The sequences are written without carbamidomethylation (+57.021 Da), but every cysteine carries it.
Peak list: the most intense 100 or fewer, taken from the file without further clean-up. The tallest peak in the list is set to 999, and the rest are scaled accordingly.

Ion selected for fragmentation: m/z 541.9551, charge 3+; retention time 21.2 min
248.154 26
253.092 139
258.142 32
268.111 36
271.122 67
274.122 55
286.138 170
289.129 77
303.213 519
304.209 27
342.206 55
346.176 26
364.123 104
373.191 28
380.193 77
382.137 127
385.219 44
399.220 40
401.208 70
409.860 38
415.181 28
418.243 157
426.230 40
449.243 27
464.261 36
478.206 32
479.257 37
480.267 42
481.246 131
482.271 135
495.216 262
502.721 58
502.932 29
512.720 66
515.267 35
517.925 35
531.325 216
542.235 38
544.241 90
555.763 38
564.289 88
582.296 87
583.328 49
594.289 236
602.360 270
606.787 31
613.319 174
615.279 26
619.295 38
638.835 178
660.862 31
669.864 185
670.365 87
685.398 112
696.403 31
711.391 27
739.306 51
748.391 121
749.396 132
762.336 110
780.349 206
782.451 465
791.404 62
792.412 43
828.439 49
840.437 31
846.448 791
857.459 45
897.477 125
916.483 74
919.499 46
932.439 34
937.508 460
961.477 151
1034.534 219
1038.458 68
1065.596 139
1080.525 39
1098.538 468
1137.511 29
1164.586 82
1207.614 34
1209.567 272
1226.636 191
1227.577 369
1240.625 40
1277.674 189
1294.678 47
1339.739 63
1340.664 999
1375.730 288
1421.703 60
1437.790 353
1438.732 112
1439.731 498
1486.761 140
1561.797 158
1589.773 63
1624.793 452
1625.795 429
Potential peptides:
1) GQ(+0.98)VLCKPGSITPHTK [90%]
Chemical formula: C70H118N20O22S
Explained intensity: 15%
Source protein: Elongation factor Tu (tufA, Q99QM0)
Location: 292-306
Protein's organism: Caulobacter vibrioides
Peak assignments: 258.142 = a(3), 286.138 = b(3), 385.219 = y(3), 399.220 = b(4), 464.261 = y(4)-H2O, 482.271 = y(4), 583.328 = y(5), 613.319 = y(11) 2+, 660.862 = y(12)-H2O 2+, 669.864 = y(12) 2+, 670.365 = y(12) 2+ isotope, 696.403 = y(6), 919.499 = y(9)-H2O, 937.508 = y(9), 1065.596 = y(10), 1207.614 = y(11)-H2O, 1437.790 = y(13)

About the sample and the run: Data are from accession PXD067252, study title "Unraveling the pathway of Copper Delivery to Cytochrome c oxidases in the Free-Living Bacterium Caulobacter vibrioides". Species of origin: Caulobacter vibrioides NA1000. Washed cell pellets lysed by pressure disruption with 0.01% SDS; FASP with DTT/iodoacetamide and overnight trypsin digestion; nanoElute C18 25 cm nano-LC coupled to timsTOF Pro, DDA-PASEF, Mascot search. Sample details: strain: NA1000; material: whole cells. Proteins were digested with trypsin. Source instrument: timsTOF Pro.